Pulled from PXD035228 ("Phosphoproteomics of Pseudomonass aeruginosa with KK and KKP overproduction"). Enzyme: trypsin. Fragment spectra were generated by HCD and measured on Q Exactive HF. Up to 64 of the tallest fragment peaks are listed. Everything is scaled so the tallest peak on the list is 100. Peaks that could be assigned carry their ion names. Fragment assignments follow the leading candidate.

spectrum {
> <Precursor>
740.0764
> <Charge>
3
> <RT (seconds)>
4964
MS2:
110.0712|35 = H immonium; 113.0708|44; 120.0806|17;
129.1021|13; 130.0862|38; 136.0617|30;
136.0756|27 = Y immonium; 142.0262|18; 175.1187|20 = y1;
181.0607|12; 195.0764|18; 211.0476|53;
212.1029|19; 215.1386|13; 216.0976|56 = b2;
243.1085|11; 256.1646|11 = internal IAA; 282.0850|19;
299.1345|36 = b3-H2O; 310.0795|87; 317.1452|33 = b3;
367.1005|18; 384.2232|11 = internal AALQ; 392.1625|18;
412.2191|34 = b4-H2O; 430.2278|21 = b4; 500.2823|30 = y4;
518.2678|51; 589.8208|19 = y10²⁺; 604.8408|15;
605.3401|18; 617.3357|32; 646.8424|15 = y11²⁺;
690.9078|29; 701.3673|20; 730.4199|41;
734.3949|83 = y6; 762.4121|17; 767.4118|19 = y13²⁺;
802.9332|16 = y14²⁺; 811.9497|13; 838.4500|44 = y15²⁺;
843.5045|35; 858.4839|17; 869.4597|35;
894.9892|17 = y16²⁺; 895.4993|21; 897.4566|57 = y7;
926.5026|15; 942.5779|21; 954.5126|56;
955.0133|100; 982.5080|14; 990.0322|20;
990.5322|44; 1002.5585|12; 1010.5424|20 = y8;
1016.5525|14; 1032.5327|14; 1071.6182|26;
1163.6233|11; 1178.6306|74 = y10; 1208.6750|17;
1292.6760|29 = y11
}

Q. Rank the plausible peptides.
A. SQTLIAALQNPALYPHPVER
Confidence: 99%

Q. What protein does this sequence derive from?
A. Aminoglycoside phosphotransferase domain-containing protein (PA4701, Q9HV96), residues 2 to 21.

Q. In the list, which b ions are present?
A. b2, b3 and b4.

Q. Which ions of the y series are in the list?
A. y1, y4, y6, y7, y8, y10, y11, y13, y14, y15 and y16.

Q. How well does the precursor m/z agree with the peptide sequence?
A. m/z calculated: 740.0708. Resulting error: +7.6 ppm.